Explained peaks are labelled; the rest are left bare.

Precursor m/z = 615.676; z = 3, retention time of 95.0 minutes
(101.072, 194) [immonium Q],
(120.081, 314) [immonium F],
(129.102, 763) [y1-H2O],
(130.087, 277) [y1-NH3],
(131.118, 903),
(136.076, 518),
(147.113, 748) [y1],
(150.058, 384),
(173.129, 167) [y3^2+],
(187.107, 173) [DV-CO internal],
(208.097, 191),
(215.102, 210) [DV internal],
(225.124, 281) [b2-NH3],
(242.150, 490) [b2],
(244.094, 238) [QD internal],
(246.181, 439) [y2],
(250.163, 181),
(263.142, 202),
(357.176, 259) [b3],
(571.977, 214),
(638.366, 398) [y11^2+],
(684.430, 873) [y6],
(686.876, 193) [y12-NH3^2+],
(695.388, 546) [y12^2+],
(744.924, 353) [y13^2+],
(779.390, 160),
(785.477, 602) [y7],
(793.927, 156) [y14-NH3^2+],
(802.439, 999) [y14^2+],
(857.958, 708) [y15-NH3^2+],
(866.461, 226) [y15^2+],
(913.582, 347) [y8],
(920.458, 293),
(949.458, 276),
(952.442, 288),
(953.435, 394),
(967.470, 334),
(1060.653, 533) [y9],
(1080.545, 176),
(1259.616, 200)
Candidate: LQDVNSQFKTPIEVVK, 0.99
PTMs: none
Explained intensity: 69%
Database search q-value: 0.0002
Taxon: Saccharomyces cerevisiae
Residues the ladder does not order: S6-Q7, P11-E13

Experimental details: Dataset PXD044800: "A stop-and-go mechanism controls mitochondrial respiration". This one is from Saccharomyces cerevisiae. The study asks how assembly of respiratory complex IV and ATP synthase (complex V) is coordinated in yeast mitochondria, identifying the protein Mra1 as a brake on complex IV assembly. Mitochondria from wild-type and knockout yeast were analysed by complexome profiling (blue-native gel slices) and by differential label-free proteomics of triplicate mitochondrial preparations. The sample: material: mitochondria. Protease used: trypsin. Acquired on Orbitrap Exploris 480.